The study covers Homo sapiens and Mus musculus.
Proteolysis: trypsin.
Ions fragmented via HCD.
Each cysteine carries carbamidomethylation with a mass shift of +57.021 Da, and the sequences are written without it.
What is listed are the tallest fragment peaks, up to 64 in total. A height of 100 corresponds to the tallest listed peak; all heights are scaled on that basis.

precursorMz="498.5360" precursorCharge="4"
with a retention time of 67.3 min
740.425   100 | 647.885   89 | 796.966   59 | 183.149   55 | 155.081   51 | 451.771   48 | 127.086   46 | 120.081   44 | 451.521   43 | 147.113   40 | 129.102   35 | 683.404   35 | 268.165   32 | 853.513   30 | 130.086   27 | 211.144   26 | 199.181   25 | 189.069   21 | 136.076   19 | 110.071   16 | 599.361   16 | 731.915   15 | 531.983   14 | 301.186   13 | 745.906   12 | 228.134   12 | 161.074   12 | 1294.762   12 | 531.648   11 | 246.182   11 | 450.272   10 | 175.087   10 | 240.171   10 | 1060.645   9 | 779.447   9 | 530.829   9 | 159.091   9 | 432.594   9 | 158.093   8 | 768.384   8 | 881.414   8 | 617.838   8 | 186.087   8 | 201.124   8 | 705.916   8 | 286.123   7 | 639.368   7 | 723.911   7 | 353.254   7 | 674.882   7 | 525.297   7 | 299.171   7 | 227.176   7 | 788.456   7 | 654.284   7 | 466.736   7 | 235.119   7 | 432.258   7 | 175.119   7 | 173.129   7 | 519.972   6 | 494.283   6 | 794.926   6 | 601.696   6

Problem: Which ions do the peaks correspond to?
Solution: 147.113 = y_1; 246.182 = y_2; 450.272 = y_4; 1060.645 = y_9; 530.829 = y_9++; 599.361 = y_10++; 1294.762 = y_11; 647.885 = y_11++; 432.258 = y_11+++; 683.404 = y_12++; 740.425 = y_13++; 796.966 = y_14++; 531.648 = y_14+++; 853.513 = y_15++; 601.696 = y_16+++; 451.521 = y_16++++; 189.069 = b_2; 286.123 = b_3; 129.102 = y_1-H2O; 130.086 = y_1-NH3; 639.368 = y_11-NH3++; 731.915 = y_13-NH3++; 788.456 = y_14-NH3++; 161.074 = a_2; 494.283 = precursor-NH3++++; 127.086 = internal-GP-CO; 155.081 = internal-GP; 158.093 = internal-NA-CO; 183.149 = internal-PL-CO; 186.087 = internal-NA; 199.181 = internal-LI-CO; 211.144 = internal-PL; 227.176 = internal-LI; 228.134 = internal-IN; 235.119 = internal-PH; 268.165 = internal-GPL; 299.171 = internal-INA; 110.071 = Imm-H; 120.081 = Imm-F; 432.594 = y_11+++ M+1; 451.771 = y_16++++ M+1; 531.983 = y_14+++ M+1

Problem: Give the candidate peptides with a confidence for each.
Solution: MGPLINAPHLERVLGFVK
Probability: 0.99